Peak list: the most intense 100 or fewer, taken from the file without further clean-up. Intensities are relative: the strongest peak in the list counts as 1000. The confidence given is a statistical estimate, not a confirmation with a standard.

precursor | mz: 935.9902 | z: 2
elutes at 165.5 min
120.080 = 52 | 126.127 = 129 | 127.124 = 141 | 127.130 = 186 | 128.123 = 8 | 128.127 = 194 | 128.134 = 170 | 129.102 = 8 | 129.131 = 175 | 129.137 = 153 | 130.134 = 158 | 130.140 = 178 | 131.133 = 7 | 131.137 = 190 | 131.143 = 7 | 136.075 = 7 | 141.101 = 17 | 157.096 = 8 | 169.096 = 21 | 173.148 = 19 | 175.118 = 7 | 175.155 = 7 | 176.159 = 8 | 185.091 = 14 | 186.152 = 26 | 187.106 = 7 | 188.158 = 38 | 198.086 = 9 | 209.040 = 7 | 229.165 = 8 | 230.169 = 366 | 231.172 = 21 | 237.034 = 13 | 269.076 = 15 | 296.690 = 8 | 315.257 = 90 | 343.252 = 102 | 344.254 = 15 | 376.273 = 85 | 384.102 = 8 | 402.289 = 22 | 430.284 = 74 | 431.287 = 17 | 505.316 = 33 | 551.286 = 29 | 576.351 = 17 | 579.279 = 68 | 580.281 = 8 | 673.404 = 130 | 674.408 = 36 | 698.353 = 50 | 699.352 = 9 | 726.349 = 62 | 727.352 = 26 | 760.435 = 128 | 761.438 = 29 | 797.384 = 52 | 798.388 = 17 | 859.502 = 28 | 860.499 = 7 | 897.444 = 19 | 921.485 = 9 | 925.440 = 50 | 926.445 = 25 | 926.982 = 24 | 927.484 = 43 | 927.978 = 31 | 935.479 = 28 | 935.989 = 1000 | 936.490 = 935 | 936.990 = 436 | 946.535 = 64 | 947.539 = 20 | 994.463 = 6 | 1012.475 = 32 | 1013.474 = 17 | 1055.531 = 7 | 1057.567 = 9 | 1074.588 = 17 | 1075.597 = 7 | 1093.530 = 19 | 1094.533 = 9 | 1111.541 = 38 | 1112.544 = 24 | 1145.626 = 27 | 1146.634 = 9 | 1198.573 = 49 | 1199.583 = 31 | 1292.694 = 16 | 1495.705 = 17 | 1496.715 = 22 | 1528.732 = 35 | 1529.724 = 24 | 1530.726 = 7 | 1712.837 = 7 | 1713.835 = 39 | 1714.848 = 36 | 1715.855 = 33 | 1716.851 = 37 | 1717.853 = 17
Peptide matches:
1. [TMT6plex]-LSC[Methylthio]FAQSVSPAEK[TMT6plex] (very high, 99%)
Chemical formula: C76[13C]8H137N17[15N]2O24S2
Theoretical neutral mass: 1869.9734 Da
Explained intensity: 95%
Cleavages seen: 12 of 12
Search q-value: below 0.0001
Measured neutral mass: 1869.966 Da
Annotation:
y1: 376.27
y2: 505.32
y3: 576.35
y4: 673.40
y5: 760.44
y6: 859.50
y7: 946.54
y8: 1074.59
y9: 1145.63
y10: 1292.69
y12: 1528.73
b1: 343.25
b2: 430.28
b3: 579.28
b4: 726.35
b5: 797.38
b6: 925.44
b7: 1012.48
b8: 1111.54
b9: 1198.57
b12: 1495.71
y8-NH3: 1057.57
b7-H2O: 994.46
b8-H2O: 1093.53
a1: 315.26
a2: 402.29
a3: 551.29
a4: 698.35
a6: 897.44
p-H2O^2: 926.98
p^2: 935.99
internal PA-CO: 141.10
internal SP-CO: 157.10
internal PA: 169.10
internal SP: 185.09
internal SV: 187.11
internal SC[Methylthio]-CO: 209.04
internal SC[Methylthio]: 237.03
internal SC[Methylthio]F: 384.10
imm. F: 120.08
intact tag: 230.17
reporter: 126.13
reporter: 127.12
reporter: 127.13
reporter: 128.12
reporter: 128.13
reporter: 128.13
reporter: 129.13
reporter: 129.14
reporter: 130.13
reporter: 130.14
reporter: 131.13
reporter: 131.14
reporter: 131.14
intact tag iso1: 231.17
b1 iso1: 344.25
b2 iso1: 431.29
b3 iso1: 580.28
y4 iso1: 674.41
a4 iso1: 699.35
b4 iso1: 727.35
y5 iso1: 761.44
b5 iso1: 798.39
y6 iso1: 860.50
b6 iso1: 926.45
p-H2O^2 iso1: 927.48
p-H2O^2 iso2: 927.98
p^2 iso1: 936.49
p^2 iso2: 936.99
y7 iso1: 947.54
b7 iso1: 1013.47
y8 iso1: 1075.60
b8-H2O iso1: 1094.53
b8 iso1: 1112.54
y9 iso1: 1146.63
b9 iso1: 1199.58
b12 iso1: 1496.72
y12 iso1: 1529.72
y12 iso2: 1530.73

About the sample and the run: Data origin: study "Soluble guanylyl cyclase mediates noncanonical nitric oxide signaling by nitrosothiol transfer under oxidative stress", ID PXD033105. Organisms in this study: Mus musculus and Rattus norvegicus. Digestion enzyme: trypsin. Source instrument: Q Exactive HF.